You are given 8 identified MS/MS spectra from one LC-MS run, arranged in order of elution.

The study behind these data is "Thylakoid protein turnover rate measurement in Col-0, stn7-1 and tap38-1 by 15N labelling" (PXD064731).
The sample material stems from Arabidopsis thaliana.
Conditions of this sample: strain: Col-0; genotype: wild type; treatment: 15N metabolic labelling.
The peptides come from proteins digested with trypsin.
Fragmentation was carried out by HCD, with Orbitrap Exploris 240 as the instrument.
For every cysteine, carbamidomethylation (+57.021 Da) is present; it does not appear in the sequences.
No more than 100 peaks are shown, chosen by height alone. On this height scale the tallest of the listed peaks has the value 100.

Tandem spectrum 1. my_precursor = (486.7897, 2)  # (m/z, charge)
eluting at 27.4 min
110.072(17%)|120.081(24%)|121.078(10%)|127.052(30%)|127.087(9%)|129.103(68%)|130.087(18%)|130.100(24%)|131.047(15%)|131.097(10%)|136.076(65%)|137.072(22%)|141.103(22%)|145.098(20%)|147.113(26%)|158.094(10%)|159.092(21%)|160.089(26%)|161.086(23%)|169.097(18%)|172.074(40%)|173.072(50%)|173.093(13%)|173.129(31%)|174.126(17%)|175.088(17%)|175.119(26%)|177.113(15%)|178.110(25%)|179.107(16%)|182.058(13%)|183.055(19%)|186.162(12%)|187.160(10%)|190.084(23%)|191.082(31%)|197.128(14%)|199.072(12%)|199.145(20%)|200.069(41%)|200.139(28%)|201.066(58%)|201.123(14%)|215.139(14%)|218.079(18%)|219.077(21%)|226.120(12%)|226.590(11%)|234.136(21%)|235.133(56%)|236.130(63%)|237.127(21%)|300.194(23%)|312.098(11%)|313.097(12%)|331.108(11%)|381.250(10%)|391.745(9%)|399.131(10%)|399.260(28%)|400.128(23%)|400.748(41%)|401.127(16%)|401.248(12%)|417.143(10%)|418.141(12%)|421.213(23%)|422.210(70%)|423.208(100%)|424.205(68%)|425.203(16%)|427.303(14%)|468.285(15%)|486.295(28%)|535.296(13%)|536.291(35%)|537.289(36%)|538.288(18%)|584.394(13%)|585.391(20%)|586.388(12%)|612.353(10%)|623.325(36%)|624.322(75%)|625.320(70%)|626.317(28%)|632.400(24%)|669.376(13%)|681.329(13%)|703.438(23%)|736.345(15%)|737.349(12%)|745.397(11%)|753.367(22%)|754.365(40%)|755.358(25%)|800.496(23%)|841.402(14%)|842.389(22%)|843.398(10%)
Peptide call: ATPATLASLK [probable, 90%]
PTMs: none | Monoisotopic mass: 971.5651 Da | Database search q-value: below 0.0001
Peak annotations:
129.103	y1-H2O
130.087	y1-NH3
145.098	a2
147.113	y1
173.093	b2
391.745	y8-H2O 2+
400.748	y8 2+
401.248	y8 2+ 13C
632.400	y6
703.438	y7
800.496	y8

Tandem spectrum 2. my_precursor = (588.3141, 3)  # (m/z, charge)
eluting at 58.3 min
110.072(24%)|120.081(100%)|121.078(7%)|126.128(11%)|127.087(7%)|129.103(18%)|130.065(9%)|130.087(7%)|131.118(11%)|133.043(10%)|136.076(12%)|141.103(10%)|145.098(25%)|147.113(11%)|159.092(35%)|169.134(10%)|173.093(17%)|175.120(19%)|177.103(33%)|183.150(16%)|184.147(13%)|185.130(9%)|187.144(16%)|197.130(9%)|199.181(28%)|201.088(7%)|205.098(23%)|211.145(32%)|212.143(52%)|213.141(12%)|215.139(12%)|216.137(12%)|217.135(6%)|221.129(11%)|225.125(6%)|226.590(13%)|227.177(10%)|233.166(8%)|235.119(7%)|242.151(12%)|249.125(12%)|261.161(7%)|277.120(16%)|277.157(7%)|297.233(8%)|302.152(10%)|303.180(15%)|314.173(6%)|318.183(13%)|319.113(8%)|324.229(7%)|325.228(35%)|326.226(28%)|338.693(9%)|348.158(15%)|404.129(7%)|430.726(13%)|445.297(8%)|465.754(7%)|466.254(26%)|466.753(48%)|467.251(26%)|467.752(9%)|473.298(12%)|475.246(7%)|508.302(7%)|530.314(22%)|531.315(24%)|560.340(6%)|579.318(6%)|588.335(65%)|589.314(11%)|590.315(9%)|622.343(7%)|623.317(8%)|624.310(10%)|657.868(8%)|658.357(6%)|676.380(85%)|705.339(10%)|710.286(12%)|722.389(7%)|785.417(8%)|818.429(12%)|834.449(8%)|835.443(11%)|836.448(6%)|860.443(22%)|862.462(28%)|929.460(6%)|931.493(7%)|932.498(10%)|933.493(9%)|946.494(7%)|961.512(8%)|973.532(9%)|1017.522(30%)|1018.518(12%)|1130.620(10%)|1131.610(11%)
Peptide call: ATFEALIAQLDGEKEK [secure, 99%]
PTMs: none | Monoisotopic mass: 1761.9149 Da | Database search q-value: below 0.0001
Peak annotations:
120.081	imm. F
129.103	y1-H2O
130.087	y1-NH3
145.098	a2
147.113	y1
173.093	b2
302.152	b3-H2O
622.343	y11 2+
657.868	y12 2+
705.339	y6
722.389	y13 2+
818.429	y7
929.460	y8-NH3
946.494	y8
1017.522	y9
1018.518	y9 13C
1130.620	y10

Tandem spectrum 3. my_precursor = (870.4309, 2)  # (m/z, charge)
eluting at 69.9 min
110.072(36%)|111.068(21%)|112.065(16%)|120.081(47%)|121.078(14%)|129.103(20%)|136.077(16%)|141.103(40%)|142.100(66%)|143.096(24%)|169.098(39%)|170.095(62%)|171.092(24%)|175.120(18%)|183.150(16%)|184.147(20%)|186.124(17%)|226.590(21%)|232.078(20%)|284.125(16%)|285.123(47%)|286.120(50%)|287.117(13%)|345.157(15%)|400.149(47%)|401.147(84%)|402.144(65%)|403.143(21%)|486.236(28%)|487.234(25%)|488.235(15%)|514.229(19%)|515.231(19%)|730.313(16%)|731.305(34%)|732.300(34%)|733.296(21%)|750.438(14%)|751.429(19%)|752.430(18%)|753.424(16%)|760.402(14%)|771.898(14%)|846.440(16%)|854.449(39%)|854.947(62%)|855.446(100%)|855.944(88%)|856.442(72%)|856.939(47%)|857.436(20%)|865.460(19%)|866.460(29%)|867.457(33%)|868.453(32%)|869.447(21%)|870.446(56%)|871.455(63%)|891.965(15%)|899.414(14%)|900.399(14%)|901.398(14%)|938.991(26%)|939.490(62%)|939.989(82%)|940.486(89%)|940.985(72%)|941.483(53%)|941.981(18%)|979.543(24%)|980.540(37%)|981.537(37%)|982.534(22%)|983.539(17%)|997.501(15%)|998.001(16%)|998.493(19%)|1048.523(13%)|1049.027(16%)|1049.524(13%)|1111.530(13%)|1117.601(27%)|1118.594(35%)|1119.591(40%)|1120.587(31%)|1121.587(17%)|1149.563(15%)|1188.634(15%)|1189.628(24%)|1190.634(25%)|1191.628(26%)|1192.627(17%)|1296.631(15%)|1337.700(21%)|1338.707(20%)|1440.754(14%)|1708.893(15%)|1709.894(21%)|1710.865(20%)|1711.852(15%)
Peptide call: ACIVFFDEVDAIGGAR [probable, 90%]
PTMs: only the fixed ones | Monoisotopic mass: 1738.8349 Da | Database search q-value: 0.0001 | From protein: 26S proteasome regulatory subunit 7 homolog A (RPT1A, Q9SSB5) | Residues: 262-277
Peak annotations:
120.081	imm. F
175.120	y1
232.078	b2
345.157	b3
1149.563	y11
1296.631	y12

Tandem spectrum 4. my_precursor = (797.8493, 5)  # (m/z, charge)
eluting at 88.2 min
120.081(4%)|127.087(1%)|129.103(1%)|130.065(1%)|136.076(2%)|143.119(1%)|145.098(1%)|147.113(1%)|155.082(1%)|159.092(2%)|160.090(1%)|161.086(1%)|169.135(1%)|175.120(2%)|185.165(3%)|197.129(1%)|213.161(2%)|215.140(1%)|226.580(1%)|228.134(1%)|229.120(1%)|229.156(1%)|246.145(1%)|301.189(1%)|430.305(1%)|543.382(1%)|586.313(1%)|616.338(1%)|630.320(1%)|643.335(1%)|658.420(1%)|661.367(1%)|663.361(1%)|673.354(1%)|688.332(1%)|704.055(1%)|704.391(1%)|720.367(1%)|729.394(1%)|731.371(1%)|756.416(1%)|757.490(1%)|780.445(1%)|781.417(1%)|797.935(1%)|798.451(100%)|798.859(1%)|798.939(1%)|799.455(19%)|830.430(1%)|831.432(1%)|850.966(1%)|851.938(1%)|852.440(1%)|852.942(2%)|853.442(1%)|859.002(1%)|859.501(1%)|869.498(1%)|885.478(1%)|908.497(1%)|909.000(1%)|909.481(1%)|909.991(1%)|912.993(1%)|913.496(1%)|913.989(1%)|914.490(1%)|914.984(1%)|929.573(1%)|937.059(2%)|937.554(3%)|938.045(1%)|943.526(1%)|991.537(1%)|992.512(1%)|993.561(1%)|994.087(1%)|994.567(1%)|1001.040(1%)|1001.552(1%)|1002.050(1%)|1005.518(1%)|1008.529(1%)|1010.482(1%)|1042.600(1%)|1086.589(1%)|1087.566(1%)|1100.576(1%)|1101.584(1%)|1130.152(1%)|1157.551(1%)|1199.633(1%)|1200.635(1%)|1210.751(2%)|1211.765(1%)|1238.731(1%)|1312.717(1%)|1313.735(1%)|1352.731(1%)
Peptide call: IVWDSEVKEIILSTNSGQIGVLANHAPIATAVDIGILK [probable, 90%]
PTMs: none | Monoisotopic mass: 3984.1936 Da | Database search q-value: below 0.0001 | From protein: ATP synthase epsilon chain, chloroplastic (atpE, P09468) | Residues: 13-50
Peak annotations:
129.103	y1-H2O
147.113	y1
159.092	imm. W
185.165	a2
213.161	b2
430.305	y4
543.382	y5
658.420	y6
704.391	b12-H2O 2+
757.490	y7
859.002	y17 2+
859.501	y17 2+ 13C
929.573	y9
937.059	y19 2+
937.554	y19 2+ 13C
991.537	b18-H2O 2+
1199.633	b10
1200.635	b10 13C
1210.751	y12
1211.765	y12 13C
1312.717	b11
1352.731	b25 2+

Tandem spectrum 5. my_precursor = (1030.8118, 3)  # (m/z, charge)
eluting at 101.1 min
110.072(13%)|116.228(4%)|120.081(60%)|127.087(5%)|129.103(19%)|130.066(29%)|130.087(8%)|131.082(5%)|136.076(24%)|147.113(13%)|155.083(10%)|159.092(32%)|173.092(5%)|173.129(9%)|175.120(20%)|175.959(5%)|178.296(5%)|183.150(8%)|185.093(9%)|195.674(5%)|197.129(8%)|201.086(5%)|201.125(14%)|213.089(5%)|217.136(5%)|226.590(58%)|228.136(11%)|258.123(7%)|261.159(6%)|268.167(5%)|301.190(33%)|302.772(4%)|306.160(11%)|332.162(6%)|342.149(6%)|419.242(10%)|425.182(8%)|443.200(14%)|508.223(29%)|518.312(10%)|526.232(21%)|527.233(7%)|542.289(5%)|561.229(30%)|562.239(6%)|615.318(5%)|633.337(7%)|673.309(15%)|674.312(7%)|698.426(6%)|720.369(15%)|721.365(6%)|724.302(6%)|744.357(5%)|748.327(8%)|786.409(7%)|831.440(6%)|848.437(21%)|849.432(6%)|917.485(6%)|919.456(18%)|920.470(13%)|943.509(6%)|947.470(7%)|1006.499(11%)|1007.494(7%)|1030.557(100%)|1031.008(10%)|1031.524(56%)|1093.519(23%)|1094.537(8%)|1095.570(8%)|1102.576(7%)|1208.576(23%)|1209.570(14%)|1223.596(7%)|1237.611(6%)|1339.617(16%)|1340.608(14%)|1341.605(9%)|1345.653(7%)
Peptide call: QMVTTFGMSDIGPWSLMDSSAQSDVIMR [probable, 90%]
PTMs: none | Monoisotopic mass: 3089.3967 Da | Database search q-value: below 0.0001
Peak annotations:
120.081	imm. F
159.092	imm. W
175.120	y1
268.167	int. IGP
306.160	y2
332.162	int. MVT
342.149	b3-NH3
419.242	y3
443.200	b4-NH3
518.312	y4
615.318	y5-H2O
633.337	y5
720.369	y6
748.327	b7-NH3
848.437	y7
849.432	y7 13C
919.456	y8
1006.499	y9
1007.494	y9 13C
1093.519	y10
1208.576	y11
1209.570	y11 13C
1339.617	y12

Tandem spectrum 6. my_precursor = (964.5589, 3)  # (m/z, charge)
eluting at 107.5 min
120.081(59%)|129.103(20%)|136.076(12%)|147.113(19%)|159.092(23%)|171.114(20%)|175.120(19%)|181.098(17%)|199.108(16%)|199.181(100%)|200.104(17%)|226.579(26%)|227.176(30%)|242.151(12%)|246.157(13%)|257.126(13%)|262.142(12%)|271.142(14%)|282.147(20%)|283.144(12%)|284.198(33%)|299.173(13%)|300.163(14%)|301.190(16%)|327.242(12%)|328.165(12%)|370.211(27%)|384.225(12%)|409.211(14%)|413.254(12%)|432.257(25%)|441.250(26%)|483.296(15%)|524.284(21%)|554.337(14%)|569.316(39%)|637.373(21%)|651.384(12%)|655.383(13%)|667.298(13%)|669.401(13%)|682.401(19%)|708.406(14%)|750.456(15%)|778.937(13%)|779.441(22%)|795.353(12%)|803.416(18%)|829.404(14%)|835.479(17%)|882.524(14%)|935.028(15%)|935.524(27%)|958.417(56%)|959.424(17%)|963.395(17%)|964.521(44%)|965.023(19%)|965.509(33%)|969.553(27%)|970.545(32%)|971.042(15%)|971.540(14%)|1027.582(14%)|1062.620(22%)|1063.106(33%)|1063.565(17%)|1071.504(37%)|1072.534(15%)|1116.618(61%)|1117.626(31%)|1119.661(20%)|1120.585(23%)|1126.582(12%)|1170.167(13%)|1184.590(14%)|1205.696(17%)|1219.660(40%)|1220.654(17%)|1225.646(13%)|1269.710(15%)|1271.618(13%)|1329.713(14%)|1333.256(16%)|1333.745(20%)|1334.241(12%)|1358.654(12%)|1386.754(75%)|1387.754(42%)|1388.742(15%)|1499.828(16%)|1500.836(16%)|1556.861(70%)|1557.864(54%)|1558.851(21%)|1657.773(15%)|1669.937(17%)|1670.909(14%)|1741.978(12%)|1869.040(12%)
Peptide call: LIGAGAATIALAGAAIGIGNVFSSLIHSVAR [secure, 99%]
PTMs: none | Monoisotopic mass: 2890.6393 Da | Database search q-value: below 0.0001 | From protein: ATP synthase subunit 9, mitochondrial (ATP9, P60112) | Residues: 18-48
Peak annotations:
120.081	imm. F
171.114	int. IG
175.120	y1
199.181	a2
200.104	int. AGA
227.176	b2
242.151	int. IGA
246.157	y2
257.126	int. GAGA
271.142	int. GNV
284.198	b3
299.173	int. IGAG
384.225	int. IGNV
432.257	y4
483.296	b6
554.337	b7
569.316	y5
637.373	b8-H2O
655.383	b8
682.401	y6
750.456	b9-H2O
778.937	y15 2+
779.441	y15 2+ 13C
835.479	y16 2+
882.524	y8
935.028	y19 2+
935.524	y19 2+ 13C
969.553	y9
970.545	y20 2+
971.042	y20 2+ 13C
971.540	y20 2+ 13C2
1062.620	y22 2+
1116.618	y10
1117.626	y10 13C
1329.713	y12
1333.256	y29 2+
1386.754	y13
1387.754	y13 13C
1499.828	y14
1500.836	y14 13C
1556.861	y15
1557.864	y15 13C
1669.937	y16
1869.040	y19

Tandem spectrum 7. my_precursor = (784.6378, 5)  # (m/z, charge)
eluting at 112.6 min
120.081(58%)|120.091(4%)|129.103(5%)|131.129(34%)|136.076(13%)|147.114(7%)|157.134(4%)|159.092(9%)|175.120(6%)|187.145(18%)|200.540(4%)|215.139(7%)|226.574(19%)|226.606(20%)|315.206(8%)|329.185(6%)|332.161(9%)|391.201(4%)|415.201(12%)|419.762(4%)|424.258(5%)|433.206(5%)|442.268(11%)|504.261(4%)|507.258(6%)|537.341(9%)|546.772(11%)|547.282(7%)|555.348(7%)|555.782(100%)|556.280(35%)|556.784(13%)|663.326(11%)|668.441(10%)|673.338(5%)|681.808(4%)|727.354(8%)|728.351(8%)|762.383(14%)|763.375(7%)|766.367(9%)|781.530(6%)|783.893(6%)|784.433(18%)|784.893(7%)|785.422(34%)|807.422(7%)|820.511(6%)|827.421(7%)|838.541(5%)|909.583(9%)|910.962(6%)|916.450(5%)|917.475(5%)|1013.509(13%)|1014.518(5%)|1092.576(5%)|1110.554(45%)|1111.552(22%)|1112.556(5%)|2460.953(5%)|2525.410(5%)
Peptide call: TLNLLLLGALSLPTGYMLVPYATFFVPPGTGGGGGGTPAK [probable, 90%]
PTMs: none | Monoisotopic mass: 3918.1005 Da | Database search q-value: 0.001
Peak annotations:
120.081	imm. F
129.103	y1-H2O
136.076	imm. Y
147.114	y1
187.145	a2
215.139	b2
315.206	y3
329.185	b3
332.161	int. PYA
424.258	b4-H2O
442.268	b4
507.258	y13 2+
537.341	b5-H2O
546.772	y14-H2O 2+
547.282	y14-NH3 2+
555.348	b5
555.782	y14 2+
556.280	y14 2+ 13C
556.784	y14 2+ 13C2
663.326	int. PTGYML
668.441	b6
727.354	int. PYATFF
728.351	int. PYATFF 13C
781.530	b7
838.541	b8
909.583	b9
910.962	y20-H2O 2+
916.450	y12
1013.509	y13
1014.518	y13 13C
1110.554	y14
1111.552	y14 13C
1112.556	y14 13C2

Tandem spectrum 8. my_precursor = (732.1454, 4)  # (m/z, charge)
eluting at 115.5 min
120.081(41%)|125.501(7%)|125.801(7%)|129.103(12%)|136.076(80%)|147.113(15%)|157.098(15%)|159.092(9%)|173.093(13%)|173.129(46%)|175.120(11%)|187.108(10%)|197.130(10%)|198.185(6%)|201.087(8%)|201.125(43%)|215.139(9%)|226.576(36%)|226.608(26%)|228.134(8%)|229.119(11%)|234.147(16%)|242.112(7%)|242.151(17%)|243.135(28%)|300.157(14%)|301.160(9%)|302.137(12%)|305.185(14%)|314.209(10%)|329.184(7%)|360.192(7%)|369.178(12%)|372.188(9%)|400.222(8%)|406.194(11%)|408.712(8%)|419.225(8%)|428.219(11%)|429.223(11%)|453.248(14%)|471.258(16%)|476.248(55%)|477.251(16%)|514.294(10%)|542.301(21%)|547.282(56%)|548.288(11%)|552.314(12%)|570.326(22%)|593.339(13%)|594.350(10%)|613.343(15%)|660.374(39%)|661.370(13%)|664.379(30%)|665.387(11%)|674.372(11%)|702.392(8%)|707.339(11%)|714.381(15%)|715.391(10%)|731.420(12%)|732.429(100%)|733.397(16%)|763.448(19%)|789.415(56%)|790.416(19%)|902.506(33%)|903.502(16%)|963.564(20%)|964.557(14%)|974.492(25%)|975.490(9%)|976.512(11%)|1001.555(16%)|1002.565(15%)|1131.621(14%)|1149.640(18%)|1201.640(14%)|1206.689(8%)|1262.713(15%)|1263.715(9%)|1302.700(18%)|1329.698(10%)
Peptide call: VGATAAVYTASILEYLTAEVLELAGNASK [secure, 99%]
PTMs: none | Monoisotopic mass: 2924.5383 Da | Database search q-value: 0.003
Peak annotations:
129.103	a2
136.076	imm. Y
147.113	y1
157.098	b2
173.093	int. AT
173.129	int. SI-CO
197.130	int. LT-H2O
201.087	int. AE
201.125	int. SI
215.139	int. LT
228.134	b3
229.119	int. EV
234.147	y2
242.151	int. AAV
243.135	int. LE
300.157	int. AEV
302.137	int. TAE
305.185	y3
314.209	int. SIL
329.184	b4
400.222	b5
419.225	y4
453.248	b6-H2O
471.258	b6
476.248	y5
477.251	y5 13C
547.282	y6
548.288	y6 13C
552.314	b7-H2O
570.326	b7
660.374	y7
789.415	y8
790.416	y8 13C
902.506	y9
903.502	y9 13C
974.492	b11-H2O
975.490	b11-H2O 13C
1001.555	y10
1002.565	y10 13C
1201.640	y12
1302.700	y13
1329.698	b14-H2O